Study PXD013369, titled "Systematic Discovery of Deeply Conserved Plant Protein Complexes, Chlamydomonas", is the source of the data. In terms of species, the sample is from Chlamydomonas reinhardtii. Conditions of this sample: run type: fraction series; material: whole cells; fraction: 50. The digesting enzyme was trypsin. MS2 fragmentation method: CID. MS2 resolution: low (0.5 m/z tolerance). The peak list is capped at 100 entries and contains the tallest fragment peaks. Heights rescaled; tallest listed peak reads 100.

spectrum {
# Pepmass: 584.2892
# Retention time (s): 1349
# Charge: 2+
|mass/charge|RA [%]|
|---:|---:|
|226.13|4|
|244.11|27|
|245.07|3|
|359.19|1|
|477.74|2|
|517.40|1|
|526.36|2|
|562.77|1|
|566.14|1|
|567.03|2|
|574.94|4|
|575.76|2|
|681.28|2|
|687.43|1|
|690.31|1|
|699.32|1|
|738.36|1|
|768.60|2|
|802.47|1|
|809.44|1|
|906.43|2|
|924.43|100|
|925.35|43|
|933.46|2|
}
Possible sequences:
#1 AYMDSLKDPK (confidence 99%)
Modified residues: none
Molecular formula: C51H82N12O17S
Calculated monoisotopic mass: 1166.5642 Da
Matched intensity: 86%
Cleavages seen: 3 of 9
Source protein: fructose-bisphosphatase (CHLRE_12g510650v5, A8IKQ0)
Species: Chlamydomonas reinhardtii
Observed mass: 1166.564 Da
Matched peaks:
y2-H2O: 226.13
y2: 244.11
y3: 359.19
b6: 681.28
b7: 809.44
b8: 924.43
b8 M+1: 925.35